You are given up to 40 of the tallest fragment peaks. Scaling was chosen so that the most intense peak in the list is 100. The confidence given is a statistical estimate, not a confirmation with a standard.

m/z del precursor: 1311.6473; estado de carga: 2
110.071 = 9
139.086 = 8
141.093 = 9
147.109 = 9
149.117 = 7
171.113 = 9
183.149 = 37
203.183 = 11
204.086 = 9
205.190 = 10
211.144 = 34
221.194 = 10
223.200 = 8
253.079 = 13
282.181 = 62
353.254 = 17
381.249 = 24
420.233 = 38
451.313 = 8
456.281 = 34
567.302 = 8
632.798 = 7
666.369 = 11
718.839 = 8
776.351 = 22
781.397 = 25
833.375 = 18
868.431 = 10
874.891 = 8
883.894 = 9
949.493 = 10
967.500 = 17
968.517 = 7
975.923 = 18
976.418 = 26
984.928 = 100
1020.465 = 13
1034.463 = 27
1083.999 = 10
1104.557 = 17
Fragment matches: b15^2 at 984.928 | internal PIA at 282.181 | b1 at 420.233 | internal PI-CO at 183.149 | y5 at 456.281 | internal PI at 211.144 | b16^2 at 1034.463 | b15-NH3^2 at 976.418 | b4 at 781.397 | internal VPIA at 381.249 | b11^2 at 776.351 | b15-H2O^2 at 975.923 | b12^2 at 833.375 | b7 at 1104.557 | b6 at 967.500 | b3 at 666.369 | b6-H2O at 949.493 | b17^2 at 1083.999 | b5 at 868.431 | imm(H) at 110.071 | internal AV at 171.113 | b13^2 at 883.894 | b13-H2O^2 at 874.891 | b2 at 567.302
Interpretation: [iTRAQ8plex]-DFVDSVHC[Carbamidomethyl]TADNTSDVVPIAVG, 90%
Molecular formula: C105[13C]7H176N29[15N]O40S
Calculated monoisotopic mass: 2621.2586 Da
Matched intensity: 79%
From protein: Putative lysosome-associated membrane glycoprotein 1 (C7M84_007133, A0A423TD31)
Measured neutral mass: 2621.280 Da
Peptide ends: one end was not made by the enzyme

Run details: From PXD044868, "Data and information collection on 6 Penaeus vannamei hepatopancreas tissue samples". The sample was taken from Penaeus vannamei. The sample: material: hepatopancreas; treatment: white spot syndrome virus infection; time: 12 h post infection. Digestion: trypsin. Instrument used: Q Exactive HF.